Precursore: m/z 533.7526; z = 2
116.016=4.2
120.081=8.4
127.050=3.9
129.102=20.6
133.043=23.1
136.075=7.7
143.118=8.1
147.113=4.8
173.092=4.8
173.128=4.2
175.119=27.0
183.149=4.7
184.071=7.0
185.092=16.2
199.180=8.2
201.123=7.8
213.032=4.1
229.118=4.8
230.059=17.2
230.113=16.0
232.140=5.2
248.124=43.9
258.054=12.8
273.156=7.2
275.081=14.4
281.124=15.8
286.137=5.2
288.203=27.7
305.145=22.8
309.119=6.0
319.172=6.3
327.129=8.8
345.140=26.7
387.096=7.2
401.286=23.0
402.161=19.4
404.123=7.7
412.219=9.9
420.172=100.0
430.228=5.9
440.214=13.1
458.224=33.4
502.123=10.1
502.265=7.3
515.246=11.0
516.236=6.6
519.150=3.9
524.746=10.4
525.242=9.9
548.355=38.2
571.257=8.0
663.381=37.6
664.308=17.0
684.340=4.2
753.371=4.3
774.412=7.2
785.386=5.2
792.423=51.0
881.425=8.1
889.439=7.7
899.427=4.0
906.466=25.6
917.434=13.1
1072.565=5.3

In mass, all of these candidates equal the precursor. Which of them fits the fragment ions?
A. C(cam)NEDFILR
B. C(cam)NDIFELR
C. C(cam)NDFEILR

Candidate A, C(cam)NEDFILR. Tally of matched b and y ions: 10 for A, 5 for B and 6 for C.

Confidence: almost certain
Fragment annotation: 120.08 -> Imm-F, 133.04 -> a1, 175.12 -> y1, 258.05 -> b2-NH3, 275.08 -> b2, 288.20 -> y2, 387.10 -> b3-NH3, 401.29 -> y3, 404.12 -> b3, 502.12 -> b4-NH3, 519.15 -> b4, 524.75 -> precursor-H2O^2, 525.24 -> precursor-NH3^2, 548.36 -> y4, 663.38 -> y5, 774.41 -> y6-H2O, 792.42 -> y6, 889.44 -> y7-NH3, 906.47 -> y7